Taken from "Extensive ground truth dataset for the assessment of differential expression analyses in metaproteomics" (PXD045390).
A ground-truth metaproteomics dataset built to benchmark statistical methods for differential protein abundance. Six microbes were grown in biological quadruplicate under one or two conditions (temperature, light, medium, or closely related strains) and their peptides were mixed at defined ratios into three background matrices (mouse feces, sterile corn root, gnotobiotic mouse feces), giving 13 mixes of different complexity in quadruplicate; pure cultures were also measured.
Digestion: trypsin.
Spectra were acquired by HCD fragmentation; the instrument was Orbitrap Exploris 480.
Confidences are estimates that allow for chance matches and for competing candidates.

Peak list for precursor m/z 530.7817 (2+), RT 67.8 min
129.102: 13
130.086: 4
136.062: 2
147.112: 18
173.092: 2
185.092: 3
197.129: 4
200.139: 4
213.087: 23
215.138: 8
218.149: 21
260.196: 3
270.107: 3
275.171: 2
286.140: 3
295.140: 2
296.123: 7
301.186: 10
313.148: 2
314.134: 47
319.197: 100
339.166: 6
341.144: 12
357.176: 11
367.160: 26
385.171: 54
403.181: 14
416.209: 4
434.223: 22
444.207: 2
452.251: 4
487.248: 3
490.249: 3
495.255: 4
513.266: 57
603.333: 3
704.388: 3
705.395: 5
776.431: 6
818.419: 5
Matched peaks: 147.112 y1; 260.196 y2; 490.249 y4; 603.333 y5; 818.419 y7; 357.176 b3; 129.102 y1-H2O; 130.086 y1-NH3; 339.166 b3-H2O; 215.138 a2
Proposed peptide: EINTLDDLK (90%)
Mods: none; Molecular formula: C45H77N11O18; Calculated mass: 1059.5448 Da; Mass error: +3.8 ppm; Backbone bonds with an ion: 6 of 8; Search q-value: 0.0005; Observed mass: 1059.549 Da